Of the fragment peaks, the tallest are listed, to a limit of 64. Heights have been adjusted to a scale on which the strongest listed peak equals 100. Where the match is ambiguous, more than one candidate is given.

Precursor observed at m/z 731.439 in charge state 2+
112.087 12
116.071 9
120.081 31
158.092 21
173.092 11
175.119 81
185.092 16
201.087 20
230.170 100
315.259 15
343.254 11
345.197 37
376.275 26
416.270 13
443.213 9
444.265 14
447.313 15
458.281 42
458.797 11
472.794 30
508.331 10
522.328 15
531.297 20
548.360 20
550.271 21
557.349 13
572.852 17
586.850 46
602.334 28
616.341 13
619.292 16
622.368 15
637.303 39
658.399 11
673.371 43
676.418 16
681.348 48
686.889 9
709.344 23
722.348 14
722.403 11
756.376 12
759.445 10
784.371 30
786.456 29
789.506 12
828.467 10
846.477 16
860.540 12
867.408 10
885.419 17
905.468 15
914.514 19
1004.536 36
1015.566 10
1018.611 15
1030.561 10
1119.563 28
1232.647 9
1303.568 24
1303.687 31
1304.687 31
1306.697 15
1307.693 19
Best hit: [TMT6plex]-DVSAALQTAK[TMT6plex] [firm, 99%]
Modified residues: a TMT 6/10/11-plex tag on the N-terminus and a TMT 6/10/11-plex tag on K10; Theoretical neutral mass: 1460.8604 Da; Share of listed intensity explained: 31%; Residues the ladder does not order: none
Fragment ions: y1+ 376.275, y2+ 447.313, y3+ 548.360, y4+ 676.418, y5+ 789.506, y6+ 860.540, y8+ 1018.611, b1+ 345.197, b2+ 444.265, b3+ 531.297, b4+ 602.334, b5+ 673.371, b6+ 786.456, b7+ 914.514, b8+ 1015.566, a2+ 416.270, cleaved tag 230.170

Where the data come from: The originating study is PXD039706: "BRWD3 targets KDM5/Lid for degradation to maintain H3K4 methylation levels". Derived from Drosophila melanogaster. Sample conditions: material: embryos; time: 18-24 h after egg laying; extract: anti-HA immunoprecipitation; mixed conditions: BRWD3-HA IP and Oregon-R control IP, 3 replicates each. enzyme=trypsin. Instrument: Orbitrap Fusion (fragmentation by HCD).